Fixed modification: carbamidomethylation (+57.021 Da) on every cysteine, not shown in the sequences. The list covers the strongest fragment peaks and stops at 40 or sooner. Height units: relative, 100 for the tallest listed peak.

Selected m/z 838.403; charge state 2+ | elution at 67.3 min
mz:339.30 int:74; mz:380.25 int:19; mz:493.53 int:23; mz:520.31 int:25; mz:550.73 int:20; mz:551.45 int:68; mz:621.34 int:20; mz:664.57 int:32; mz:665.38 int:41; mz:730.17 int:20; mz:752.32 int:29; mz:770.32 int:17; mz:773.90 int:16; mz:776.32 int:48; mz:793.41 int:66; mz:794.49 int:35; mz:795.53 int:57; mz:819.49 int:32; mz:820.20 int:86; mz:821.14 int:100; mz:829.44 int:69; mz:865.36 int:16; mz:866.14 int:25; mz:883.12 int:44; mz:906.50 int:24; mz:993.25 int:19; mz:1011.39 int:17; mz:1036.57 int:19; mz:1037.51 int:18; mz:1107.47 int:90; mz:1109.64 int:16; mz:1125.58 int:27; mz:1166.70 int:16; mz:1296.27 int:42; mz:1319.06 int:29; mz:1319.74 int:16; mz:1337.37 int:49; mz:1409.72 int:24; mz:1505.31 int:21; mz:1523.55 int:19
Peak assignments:
- 339.30: y2
- 380.25: b3
- 551.45: y4
- 621.34: b5-18
- 665.38: y5
- 752.32: b6-18
- 770.32: b6
- 773.90: y12^2
- 793.41: y6
- 794.49: y6+i
- 829.44: precursor-18^2
- 865.36: b7-18
- 906.50: y7
- 1011.39: b8
- 1107.47: b9-18
- 1125.58: b9
- 1319.74: b11-18
- 1337.37: b11
- 1409.72: y11
- 1523.55: b12
Interpretation: EHIMQMLQNPDWK(+6.02) [99%]
Elemental formula: C67[13C]6H112N20O21S2 | Calculated monoisotopic mass: 1674.7954 Da | Bond coverage: 9 of 12 | Source protein: Importin-5 (Ipo5, Q8BKC5) | Species: Mus musculus

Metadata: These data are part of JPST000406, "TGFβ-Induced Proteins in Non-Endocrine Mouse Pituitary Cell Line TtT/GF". The sample is from Mus musculus. Digestion enzyme: trypsin. MS/MS acquired on LTQ Orbitrap. Expect fragment mass errors of up to 0.5 m/z.